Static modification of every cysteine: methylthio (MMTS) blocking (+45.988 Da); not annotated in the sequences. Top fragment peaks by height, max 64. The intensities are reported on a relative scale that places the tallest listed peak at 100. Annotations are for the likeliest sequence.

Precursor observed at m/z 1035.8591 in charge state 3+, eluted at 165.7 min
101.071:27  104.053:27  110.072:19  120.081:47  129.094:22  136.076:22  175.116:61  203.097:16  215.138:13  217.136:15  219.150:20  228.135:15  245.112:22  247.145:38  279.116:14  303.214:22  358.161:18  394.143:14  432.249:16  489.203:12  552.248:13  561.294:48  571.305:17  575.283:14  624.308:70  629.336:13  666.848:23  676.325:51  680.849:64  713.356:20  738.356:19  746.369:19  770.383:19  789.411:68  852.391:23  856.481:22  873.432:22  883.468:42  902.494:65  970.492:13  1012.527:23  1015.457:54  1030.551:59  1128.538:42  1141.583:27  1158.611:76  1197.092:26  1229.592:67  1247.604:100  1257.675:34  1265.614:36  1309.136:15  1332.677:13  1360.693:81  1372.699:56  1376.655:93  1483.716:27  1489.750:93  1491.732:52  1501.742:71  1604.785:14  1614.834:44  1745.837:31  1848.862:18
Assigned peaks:
mz,ion
175.116,y1
303.214,y2
432.249,y3
561.294,y4
676.325,y5
789.411,y6
902.494,y7
1030.551,y8
1158.611,y9
1257.675,y10
629.336,y10++
1372.699,y11
1501.742,y12
1614.834,y13
873.432,y14++
1197.092,y20++
1265.614,y21++
1309.136,y22++
247.145,b2
713.356,b6
770.383,b7
883.468,b8
970.492,b9
1247.604,b11
624.308,b11++
1360.693,b12
680.849,b12++
1491.732,b13
746.369,b13++
1604.785,b14
1848.862,b16
1012.527,y8-H2O
1141.583,y9-NH3
571.305,y9-NH3++
1483.716,y12-H2O
1229.592,b11-H2O
219.150,a2
228.135,internal NI
358.161,internal IED
489.203,internal MIED
101.071,immonium Q
104.053,immonium M
110.072,immonium H
120.081,immonium F
136.076,immonium Y
Top hit: VFLESHGISYNIMIEDVQQLLDEEKR (very strong)
Chemical formula: C137H217N35O45S
Share of listed intensity explained: 75%
Bond coverage: 22 of 25
Source protein: Carboxypeptidase A5 (CPA5, A0A8V0XYL1)
Species: Gallus gallus
Measured neutral mass: 3104.555 Da
Order not fixed by the main ion series: V1-F2, L3-E4, Y10-N11
Likely co-fragmented peptide: FMDSVIFTLYNYASNQR [z=2] - b2 279.116, b3 394.143, y6 738.356, y7 852.391, y8 1015.457, y9 1128.538, y11 1376.655

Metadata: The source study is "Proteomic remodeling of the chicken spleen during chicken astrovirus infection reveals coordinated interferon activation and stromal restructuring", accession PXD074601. Sample source (organism): Gallus gallus. The enzyme used for digestion was trypsin. The mass spectrometer used for acquisition was Q Exactive.